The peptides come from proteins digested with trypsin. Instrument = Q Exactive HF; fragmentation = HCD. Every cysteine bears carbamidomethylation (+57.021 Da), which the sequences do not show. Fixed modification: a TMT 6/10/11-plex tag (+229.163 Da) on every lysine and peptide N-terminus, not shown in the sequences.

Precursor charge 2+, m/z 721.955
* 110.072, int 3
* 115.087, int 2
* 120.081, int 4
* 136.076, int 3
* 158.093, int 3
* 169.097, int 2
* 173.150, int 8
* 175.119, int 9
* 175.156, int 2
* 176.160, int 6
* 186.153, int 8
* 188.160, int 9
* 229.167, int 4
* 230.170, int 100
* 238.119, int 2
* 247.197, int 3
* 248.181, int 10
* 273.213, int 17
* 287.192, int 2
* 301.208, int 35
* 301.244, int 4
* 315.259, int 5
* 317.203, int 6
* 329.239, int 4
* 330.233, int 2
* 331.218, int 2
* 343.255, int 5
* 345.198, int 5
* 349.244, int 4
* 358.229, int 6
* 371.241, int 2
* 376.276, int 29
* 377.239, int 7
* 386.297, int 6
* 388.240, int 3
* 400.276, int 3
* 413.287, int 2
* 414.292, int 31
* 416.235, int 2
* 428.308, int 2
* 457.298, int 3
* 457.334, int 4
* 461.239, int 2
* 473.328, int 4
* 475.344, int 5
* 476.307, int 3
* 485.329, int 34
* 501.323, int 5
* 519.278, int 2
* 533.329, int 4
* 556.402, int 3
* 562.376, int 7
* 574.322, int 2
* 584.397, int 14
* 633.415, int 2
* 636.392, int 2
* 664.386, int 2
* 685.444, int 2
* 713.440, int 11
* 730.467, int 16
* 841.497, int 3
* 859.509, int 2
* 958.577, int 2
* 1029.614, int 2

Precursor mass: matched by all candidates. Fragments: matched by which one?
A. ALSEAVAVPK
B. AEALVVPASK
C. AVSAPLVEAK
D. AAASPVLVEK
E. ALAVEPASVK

ALAVEPASVK, option E. Matches among the b and y ions: 6 for A, 4 for B, 3 for C, 3 for D and 13 for E.

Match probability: 99%
Peak annotations:
- intact tag, 230.17
- b1+, 301.21
- b3+, 485.33
- b2+, 414.29
- y1+, 376.28
- a1+, 273.21
- y5+, 730.47
- b4+, 584.40
- b5+, 713.44
- y3+, 562.38
- a2+, 386.30
- y2+, 475.34
- a3+, 457.33
- a4+, 556.40
- y6-H2O+, 841.50
- y6+, 859.51
- y7+, 958.58
- y4+, 633.42
- PA internal, 169.10
- y8+, 1029.61
- a5+, 685.44